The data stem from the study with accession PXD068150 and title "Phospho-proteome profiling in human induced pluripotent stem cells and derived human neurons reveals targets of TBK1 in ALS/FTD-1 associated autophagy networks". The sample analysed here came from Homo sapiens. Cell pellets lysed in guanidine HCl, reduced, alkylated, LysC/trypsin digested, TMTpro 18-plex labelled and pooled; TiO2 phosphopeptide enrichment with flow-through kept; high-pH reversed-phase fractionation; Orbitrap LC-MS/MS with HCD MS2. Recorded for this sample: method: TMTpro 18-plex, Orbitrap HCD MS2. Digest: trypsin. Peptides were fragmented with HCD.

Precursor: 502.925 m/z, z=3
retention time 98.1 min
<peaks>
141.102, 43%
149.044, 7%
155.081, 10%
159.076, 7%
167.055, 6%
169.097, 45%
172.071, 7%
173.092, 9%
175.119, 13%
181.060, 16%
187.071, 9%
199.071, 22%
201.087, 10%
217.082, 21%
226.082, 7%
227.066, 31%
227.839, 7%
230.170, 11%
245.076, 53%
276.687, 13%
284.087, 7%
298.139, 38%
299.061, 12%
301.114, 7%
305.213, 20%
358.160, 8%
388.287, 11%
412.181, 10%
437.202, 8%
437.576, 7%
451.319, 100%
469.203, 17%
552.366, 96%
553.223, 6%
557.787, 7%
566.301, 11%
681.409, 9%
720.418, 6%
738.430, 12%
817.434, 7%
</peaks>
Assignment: EDLPAENGETK(+304.21)
Probability correct: 99%
Runners-up: -
Modifications: a TMTpro tag on K11; Chemical formula: C57[13C]7H104N14[15N]2O25; Intensity explained: 79%; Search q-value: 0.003; Organism: Homo sapiens; Residues the ladder does not order: E1-D2, P4-N7
Peak identities: int. PA-CO = 141.102; int. GE-CO = 159.076; int. PA = 169.097; int. NG = 172.071; int. AE-CO = 173.092; int. GE = 187.071; int. AE = 201.087; a2 = 217.082; b2-H2O = 227.066; b2 = 245.076; y2++ = 276.687; int. PAE = 298.139; int. ENG = 301.114; tag ion = 305.213; b3 = 358.160; int. PAEN = 412.181; b4-H2O = 437.202; y1 = 451.319; int. PAENG = 469.203; y2 = 552.366; y8-H2O++ = 566.301; y3 = 681.409; y4-H2O = 720.418; y4 = 738.430